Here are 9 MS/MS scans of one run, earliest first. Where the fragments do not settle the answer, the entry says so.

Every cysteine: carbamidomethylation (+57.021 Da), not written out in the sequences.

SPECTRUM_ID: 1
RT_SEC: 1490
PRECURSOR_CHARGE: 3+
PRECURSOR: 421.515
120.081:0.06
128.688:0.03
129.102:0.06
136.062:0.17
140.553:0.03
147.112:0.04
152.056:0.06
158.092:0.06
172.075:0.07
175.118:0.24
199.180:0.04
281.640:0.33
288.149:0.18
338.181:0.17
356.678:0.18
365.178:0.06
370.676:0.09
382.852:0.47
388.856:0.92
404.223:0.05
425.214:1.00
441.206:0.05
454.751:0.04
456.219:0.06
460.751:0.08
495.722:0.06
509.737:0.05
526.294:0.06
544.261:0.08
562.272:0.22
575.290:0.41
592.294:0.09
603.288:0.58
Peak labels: 425.214 (y3+), 388.856 (prec-H3PO4+++), 603.288 (b5-H3PO4+), 281.640 (y4++), 175.118 (y1+), 562.272 (y4+), 338.181 (y2+), 370.676 (b6-H3PO4++), 544.261 (y4-H2O+), 495.722 (b8-H3PO4++), 158.092 (y1-NH3+), 456.219 (b4-H3PO4+), 120.081 (Imm-F)
Interpretation: RTES(ph)FHSYR - tentative; or RT(ph)ESFHSYR - tentative
Measured neutral mass: 1261.523 Da

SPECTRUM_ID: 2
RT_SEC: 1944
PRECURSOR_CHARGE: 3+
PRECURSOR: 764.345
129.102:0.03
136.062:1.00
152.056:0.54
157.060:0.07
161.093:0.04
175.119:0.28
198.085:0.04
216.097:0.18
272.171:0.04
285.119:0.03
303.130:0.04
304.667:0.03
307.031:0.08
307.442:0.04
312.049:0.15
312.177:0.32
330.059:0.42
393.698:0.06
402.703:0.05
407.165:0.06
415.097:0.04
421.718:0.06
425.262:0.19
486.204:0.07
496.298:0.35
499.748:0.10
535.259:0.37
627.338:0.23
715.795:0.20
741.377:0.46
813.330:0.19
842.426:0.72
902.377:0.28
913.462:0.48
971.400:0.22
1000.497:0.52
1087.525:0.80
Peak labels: 1087.525 (y10+), 842.426 (y7+), 1000.497 (y9+), 913.462 (y8+), 741.377 (y6+), 535.259 (b6-H3PO4+), 496.298 (y4+), 312.177 (y2+), 902.377 (b9+), 175.119 (y1+), 627.338 (y5+), 971.400 (b10-H2O+), 425.262 (y3+), 813.330 (b8-H2O+), 216.097 (int(SQ)), 486.204 (b10-H2O++), 421.718 (y7++), 407.165 (b8-H2O++), 402.703 (b9-H3PO4++), 198.085 (int(SQ-H2O)), 303.130 (int(SSQ)), 285.119 (int(SSQ-H2O))
Interpretation: LGTHGS(ph)PTASSQSSATNMAIHR - good; or LGT(ph)HGSPTASSQSSATNMAIHR - speculative
Modified residues: phosphorylation on S6
Theoretical neutral mass: 2290.0162 Da
Measured neutral mass: 2290.013 Da

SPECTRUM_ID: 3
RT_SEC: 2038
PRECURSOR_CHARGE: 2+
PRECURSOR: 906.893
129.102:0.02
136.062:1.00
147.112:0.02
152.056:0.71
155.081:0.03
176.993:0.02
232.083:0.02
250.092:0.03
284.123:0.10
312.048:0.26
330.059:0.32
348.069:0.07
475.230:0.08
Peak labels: 284.123 (b3+), 475.230 (y4+), 155.081 (b2+), 129.102 (y1-H2O+), 147.112 (y1+)
Interpretation: GPEVTSQGVQTSS(ph)PACK - tentative; or GPEVTSQGVQTS(ph)SPACK - speculative; or GPEVTSQGVQT(ph)SSPACK - speculative; or GPEVTS(ph)QGVQTSSPACK - speculative
Measured neutral mass: 1811.771 Da

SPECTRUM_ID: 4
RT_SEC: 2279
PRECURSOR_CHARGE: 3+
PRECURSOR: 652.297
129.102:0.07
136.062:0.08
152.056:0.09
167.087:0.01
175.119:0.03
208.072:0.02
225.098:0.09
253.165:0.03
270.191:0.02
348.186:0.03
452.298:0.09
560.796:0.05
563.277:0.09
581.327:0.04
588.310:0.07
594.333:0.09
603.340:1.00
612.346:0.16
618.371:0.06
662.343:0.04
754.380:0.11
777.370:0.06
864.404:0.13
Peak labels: 864.404 (y9+), 563.277 (y6+), 225.098 (b2+), 129.102 (y1-H2O+), 777.370 (y8+), 662.343 (y7+), 348.186 (y4+)
Interpretation: SHTS(ph)LKDELSDVSQGGSK - tentative; or SHT(ph)SLKDELSDVSQGGSK - speculative
Measured neutral mass: 1953.869 Da

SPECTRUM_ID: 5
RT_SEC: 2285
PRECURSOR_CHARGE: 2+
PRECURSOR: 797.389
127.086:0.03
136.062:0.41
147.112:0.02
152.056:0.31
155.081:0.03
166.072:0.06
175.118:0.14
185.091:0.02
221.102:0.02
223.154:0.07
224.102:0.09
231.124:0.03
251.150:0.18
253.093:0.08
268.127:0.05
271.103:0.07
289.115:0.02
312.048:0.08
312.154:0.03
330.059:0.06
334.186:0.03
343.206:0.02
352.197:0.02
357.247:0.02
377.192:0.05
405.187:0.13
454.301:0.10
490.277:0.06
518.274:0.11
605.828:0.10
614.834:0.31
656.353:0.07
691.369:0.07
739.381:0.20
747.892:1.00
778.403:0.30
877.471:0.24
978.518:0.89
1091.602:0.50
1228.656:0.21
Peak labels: 978.518 (y9+), 1091.602 (y10+), 614.834 (y11++), 778.403 (y7+), 877.471 (y8+), 1228.656 (y11+), 251.150 (int(HL)), 175.118 (y1+), 405.187 (b4-H3PO4+), 518.274 (b5-H3PO4+), 605.828 (y11-H2O++), 223.154 (int(HL-CO)), 656.353 (y12-H3PO4++), 691.369 (y6+), 268.127 (b3-H3PO4+), 334.186 (int(HLT-H2O)), 185.091 (b2+), 352.197 (int(HLT))
Interpretation: SPT(ph)HLTVSSTNTLR - fair; or S(ph)PTHLTVSSTNTLR - speculative
Measured neutral mass: 1592.763 Da

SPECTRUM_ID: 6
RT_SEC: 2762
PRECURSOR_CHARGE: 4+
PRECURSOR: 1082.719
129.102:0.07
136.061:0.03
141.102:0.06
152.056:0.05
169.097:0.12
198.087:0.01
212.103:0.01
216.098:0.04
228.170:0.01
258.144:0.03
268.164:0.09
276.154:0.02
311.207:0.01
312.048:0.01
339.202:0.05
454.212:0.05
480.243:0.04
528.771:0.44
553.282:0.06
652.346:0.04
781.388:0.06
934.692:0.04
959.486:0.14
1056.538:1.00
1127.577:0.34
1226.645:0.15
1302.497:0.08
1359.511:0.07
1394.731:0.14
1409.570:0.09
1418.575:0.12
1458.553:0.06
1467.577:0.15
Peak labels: 1056.538 (y9+), 528.771 (y9++), 1127.577 (y10+), 1226.645 (y11+), 1467.577 (b27++), 959.486 (y8+), 1394.731 (y13+), 169.097 (int(PA)), 1418.575 (b27-H3PO4++), 268.164 (int(PAV)), 1359.511 (b12-NH3+), 129.102 (y1-H2O+), 1458.553 (b27-H2O++), 141.102 (int(PA-CO)), 553.282 (int(PPCVV)), 339.202 (int(PAVA)), 454.212 (int(PPCV)), 216.098 (int(NT)), 480.243 (y8++), 652.346 (int(PPCVVV)), 258.144 (y2-H2O+), 276.154 (y2+), 212.103 (int(NP)), 198.087 (int(NT-H2O)), 228.170 (b2+)
Interpretation: VKLDDDSDDDEESKEGQES(ph)SSSAANTNPAVAPPCVVVEEK - speculative; or VKLDDDSDDDEESKEGQESSSS(ph)AANTNPAVAPPCVVVEEK - speculative; or VKLDDDSDDDEESKEGQESS(ph)SSAANTNPAVAPPCVVVEEK - speculative; or VKLDDDSDDDEESKEGQESSS(ph)SAANTNPAVAPPCVVVEEK - speculative
Measured neutral mass: 4326.847 Da

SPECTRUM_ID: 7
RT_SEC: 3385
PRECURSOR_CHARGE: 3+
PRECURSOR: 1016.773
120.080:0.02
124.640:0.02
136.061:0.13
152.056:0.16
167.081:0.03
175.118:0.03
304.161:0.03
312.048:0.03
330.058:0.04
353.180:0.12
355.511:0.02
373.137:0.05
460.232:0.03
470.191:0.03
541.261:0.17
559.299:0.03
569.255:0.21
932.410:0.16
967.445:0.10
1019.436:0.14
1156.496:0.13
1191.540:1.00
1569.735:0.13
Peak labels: 1191.540 (y22++), 569.255 (b6-H3PO4+), 932.410 (y7+), 1019.436 (y8+), 1156.496 (y9+), 1569.735 (y14+), 373.137 (b4-H3PO4+), 470.191 (b5-H3PO4+), 175.118 (y1+), 304.161 (y2+)
Interpretation: STDS(ph)PVPGSEDDLVAGATLHSPEWSEER - fair; or S(ph)TDSPVPGSEDDLVAGATLHSPEWSEER - speculative; or ST(ph)DSPVPGSEDDLVAGATLHSPEWSEER - speculative
Measured neutral mass: 3047.297 Da

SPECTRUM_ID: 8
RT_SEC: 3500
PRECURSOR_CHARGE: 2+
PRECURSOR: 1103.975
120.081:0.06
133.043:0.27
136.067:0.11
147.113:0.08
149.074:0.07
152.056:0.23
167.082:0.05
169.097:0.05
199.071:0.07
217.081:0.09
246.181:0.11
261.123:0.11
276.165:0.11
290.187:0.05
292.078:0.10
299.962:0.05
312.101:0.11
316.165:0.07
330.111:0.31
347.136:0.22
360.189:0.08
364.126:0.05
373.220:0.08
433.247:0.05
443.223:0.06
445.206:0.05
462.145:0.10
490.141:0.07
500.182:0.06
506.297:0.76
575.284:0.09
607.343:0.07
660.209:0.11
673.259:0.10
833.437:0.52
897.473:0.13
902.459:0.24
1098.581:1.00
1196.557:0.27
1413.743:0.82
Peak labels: 1098.581 (y10-H3PO4+), 1413.743 (y13-H3PO4+), 506.297 (y4+), 833.437 (y7+), 330.111 (b3-H2O+), 1196.557 (y10+), 133.043 (Imm-C(cam)), 902.459 (y8-H3PO4+), 246.181 (y2+), 261.123 (int(PY)), 292.078 (int(MC)), 217.081 (b2+), 360.189 (int(PYV)), 147.113 (y1+), 490.141 (b4-H2O+), 316.165 (int(PAF)), 607.343 (y5+), 199.071 (b2-H2O+), 120.081 (Imm-F), 169.097 (int(PA)), 364.126 (int(PVS(ph)))
Interpretation: ESMCSTPAFPVS(ph)PETPYVK - firm
Modified residues: phosphorylation on S12
Theoretical neutral mass: 2205.9364 Da
Measured neutral mass: 2205.935 Da

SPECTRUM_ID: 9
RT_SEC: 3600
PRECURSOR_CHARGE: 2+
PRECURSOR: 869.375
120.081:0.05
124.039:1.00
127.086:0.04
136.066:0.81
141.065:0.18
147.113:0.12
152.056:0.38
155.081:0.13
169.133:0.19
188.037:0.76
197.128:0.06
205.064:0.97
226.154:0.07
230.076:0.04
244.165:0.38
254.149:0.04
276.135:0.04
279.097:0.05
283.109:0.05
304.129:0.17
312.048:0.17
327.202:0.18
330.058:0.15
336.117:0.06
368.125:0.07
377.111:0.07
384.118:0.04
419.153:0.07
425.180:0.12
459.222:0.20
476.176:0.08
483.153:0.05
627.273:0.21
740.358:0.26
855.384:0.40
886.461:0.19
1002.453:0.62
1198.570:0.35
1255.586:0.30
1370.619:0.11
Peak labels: 205.064 (b2+), 1002.453 (y8+), 855.384 (y7+), 244.165 (y2+), 1198.570 (y10+), 1255.586 (y11+), 740.358 (y6+), 627.273 (y5+), 459.222 (int(PVFD)), 169.133 (int(PV-CO)), 327.202 (y3-H3PO4+), 141.065 (b2-CH4SO+), 304.129 (b3-CH4SO+), 155.081 (int(GP)), 147.113 (y1+), 425.180 (y3+), 1370.619 (y12+), 476.176 (b5-CH4SO+), 419.153 (b4-CH4SO+), 368.125 (b3+), 226.154 (y2-H2O+), 336.117 (int(YDG)), 197.128 (int(PV)), 483.153 (b4+), 120.081 (Imm-F), 279.097 (int(YD)), 384.118 (int(TTT(ph))), 254.149 (int(GPV)), 127.086 (int(GP-CO))
Interpretation: GM(ox)YDGPVFDLTTT(ph)PK - firm
Modified residues: oxidation on M2 and phosphorylation on T13
Theoretical neutral mass: 1736.7369 Da
Measured neutral mass: 1736.735 Da

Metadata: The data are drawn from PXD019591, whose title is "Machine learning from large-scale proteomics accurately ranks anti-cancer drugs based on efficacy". The sample analysed here came from Homo sapiens. Conditions of this sample: material: cancer cell line. Peptides were produced with trypsin as the protease. The measurements were made on Q Exactive Plus.